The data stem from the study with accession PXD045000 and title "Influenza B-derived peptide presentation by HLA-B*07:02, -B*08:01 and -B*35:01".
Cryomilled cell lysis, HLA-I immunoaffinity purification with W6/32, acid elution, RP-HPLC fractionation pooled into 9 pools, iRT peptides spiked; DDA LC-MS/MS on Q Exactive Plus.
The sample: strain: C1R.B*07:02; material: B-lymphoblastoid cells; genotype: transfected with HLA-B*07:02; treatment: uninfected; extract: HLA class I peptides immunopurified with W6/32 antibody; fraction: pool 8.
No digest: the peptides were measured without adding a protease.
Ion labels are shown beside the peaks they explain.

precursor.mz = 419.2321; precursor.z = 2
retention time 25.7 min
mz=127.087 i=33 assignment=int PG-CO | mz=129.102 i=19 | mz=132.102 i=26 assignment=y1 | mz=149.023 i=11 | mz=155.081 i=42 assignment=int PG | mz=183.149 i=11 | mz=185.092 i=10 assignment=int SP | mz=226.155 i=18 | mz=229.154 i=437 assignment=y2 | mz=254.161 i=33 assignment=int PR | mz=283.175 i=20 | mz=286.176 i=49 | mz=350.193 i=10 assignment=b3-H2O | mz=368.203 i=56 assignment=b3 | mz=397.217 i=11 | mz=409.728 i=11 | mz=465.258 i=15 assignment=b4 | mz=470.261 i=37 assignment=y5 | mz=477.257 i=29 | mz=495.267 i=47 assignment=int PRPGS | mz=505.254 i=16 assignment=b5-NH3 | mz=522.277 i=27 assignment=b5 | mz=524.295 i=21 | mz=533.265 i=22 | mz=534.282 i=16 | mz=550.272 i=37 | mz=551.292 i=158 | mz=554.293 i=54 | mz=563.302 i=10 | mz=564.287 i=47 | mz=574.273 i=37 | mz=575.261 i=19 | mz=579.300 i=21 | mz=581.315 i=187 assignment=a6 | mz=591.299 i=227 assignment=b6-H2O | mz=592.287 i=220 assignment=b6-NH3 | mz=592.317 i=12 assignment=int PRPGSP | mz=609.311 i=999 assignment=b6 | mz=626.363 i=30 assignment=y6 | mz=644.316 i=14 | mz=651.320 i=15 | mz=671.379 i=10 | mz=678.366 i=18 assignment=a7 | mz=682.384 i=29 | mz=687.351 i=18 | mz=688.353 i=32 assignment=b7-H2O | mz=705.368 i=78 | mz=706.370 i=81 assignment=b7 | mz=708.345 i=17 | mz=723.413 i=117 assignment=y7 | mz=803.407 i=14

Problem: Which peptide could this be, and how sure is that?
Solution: NPRPGSPL
Assignment confidence: high, 99%
Not ruled out: none

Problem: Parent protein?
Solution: DNA polymerase zeta catalytic subunit (REV3L, O60673), residues 1962 to 1969.